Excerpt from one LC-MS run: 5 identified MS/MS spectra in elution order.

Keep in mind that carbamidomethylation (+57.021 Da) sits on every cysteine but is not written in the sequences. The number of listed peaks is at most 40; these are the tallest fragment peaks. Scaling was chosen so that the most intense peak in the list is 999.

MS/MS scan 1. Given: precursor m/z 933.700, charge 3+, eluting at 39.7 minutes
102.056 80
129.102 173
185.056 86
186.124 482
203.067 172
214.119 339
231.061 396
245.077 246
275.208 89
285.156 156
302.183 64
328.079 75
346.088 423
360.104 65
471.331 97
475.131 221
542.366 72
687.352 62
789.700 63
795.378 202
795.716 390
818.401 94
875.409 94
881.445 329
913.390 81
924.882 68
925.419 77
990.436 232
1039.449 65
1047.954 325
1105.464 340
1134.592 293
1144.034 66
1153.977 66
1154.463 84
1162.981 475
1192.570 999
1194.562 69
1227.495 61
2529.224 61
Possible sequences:
  DDDEDDDDDDFDDEEAEEKAPVKK [0.90]
Modifications: none
Monoisotopic mass: 2798.0686 Da
Peak labels:
102.06 imm E
129.10 y_1-H2O
203.07 a_2
231.06 b_2
245.08 internal DE
275.21 y_2
328.08 b_3-H2O
346.09 b_3
360.10 internal DDE
471.33 y_4
475.13 b_4
542.37 y_5
875.41 y_15^2+
990.44 y_17^2+
1039.45 y_18-NH3^2+
1047.95 y_18^2+
1105.46 y_19^2+
1153.98 y_20-H2O^2+
1154.46 y_20-NH3^2+
1162.98 y_20^2+
1227.50 y_21^2+

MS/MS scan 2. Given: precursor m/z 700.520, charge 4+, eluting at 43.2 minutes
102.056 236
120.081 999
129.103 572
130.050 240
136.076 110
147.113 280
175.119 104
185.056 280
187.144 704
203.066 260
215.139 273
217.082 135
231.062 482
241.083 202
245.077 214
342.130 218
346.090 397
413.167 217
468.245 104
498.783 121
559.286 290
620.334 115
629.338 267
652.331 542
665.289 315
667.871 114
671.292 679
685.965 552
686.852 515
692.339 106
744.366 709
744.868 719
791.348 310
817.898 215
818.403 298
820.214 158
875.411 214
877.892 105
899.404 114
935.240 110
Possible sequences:
  DDDEDDDDDDFDDEEAEEKAPVKK [0.90]
Modifications: none
Monoisotopic mass: 2798.0686 Da
Peak labels:
102.06 imm E
120.08 imm F
129.10 y_1-H2O
147.11 y_1
203.07 a_2
231.06 b_2
346.09 b_3
620.33 y_11-H2O^2+
629.34 y_11^2+
686.85 y_12^2+
744.37 y_13^2+
744.87 y_13^2+ isotope
817.90 y_14^2+
818.40 y_14^2+ isotope
820.21 b_7
875.41 y_15^2+
935.24 b_8

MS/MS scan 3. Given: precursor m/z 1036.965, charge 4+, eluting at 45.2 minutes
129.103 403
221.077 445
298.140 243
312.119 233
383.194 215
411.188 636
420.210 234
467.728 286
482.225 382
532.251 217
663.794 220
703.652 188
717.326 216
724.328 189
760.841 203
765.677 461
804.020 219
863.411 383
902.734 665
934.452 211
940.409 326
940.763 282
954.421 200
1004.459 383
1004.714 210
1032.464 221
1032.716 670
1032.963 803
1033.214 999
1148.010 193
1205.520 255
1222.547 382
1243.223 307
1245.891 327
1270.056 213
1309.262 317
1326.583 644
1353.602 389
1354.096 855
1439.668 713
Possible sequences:
  [Gln->pyro-Glu]-QAEVANQETKEDLPAENGETKTEESPASDEAGEKEAKSD [0.90]
Modifications: cyclisation to pyroglutamate on the N-terminus
Monoisotopic mass: 4143.8364 Da
Peak labels:
221.08 y_2
298.14 internal PAE
312.12 b_3
383.19 a_4
411.19 b_4
420.21 y_4
467.73 y_9^2+
482.23 b_5
532.25 y_10^2+
663.79 b_12^2+
703.65 y_20^3+
717.33 y_14^2+
724.33 b_7
760.84 y_15^2+
765.68 y_22^3+
863.41 y_8
902.73 y_26^3+
934.45 y_9
940.41 y_18^2+
954.42 b_9
1004.46 y_19^2+
1032.46 prec-H2O^4+
1032.72 prec-NH3^4+
1032.96 prec-NH3^4+ isotope
1033.21 prec-NH3^4+ 2nd isotope
1148.01 y_22^2+
1326.58 b_12
1353.60 y_26^2+
1354.10 y_26^2+ isotope
1439.67 b_13

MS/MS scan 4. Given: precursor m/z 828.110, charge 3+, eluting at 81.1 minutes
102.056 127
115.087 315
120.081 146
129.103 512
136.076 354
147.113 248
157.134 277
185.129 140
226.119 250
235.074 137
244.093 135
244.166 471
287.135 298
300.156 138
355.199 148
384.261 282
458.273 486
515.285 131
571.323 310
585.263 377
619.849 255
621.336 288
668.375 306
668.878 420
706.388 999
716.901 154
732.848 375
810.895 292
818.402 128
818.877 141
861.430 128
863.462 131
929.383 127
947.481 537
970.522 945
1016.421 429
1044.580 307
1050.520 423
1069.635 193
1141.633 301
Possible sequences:
  SGVPTTPPQAGGPPPPPAAVPGPGPGPK [0.90]
Modifications: none
Monoisotopic mass: 2481.3016 Da
Peak labels:
129.10 y_1-H2O
147.11 y_1
226.12 b_3-H2O
244.17 y_2
300.16 internal PTT
355.20 internal GVPT
571.32 y_13^2+
619.85 y_14^2+
668.38 y_15^2+
668.88 y_15^2+ isotope
706.39 y_8
716.90 y_16^2+
970.52 y_22^2+
1044.58 y_12
1050.52 b_12
1141.63 y_13

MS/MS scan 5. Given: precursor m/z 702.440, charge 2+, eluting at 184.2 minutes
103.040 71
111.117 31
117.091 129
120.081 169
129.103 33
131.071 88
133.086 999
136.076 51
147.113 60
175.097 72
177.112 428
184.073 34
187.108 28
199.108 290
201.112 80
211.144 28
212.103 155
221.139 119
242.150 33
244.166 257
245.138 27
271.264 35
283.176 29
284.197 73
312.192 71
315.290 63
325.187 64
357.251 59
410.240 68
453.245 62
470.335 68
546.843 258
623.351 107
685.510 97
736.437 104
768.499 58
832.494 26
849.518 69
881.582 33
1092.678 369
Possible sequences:
  [Acetyl]-GVLPNIQAVLLPK [0.99]
Modifications: acetylation on the N-terminus
Monoisotopic mass: 1402.8548 Da
Peak labels:
129.10 y_1-H2O
147.11 y_1
199.11 b_2
244.17 y_2
284.20 a_3
312.19 b_3
325.19 internal LPN
357.25 y_3
453.25 internal PNIQ
470.34 y_4
546.84 y_10^2+
623.35 internal PNIQAV
768.50 y_7
881.58 y_8
1092.68 y_10

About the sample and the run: This one is from Homo sapiens. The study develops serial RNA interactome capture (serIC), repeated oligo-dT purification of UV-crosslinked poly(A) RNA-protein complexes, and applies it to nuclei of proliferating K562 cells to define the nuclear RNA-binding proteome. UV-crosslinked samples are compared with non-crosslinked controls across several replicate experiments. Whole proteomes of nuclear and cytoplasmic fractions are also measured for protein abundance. Acquired with HCD fragmentation.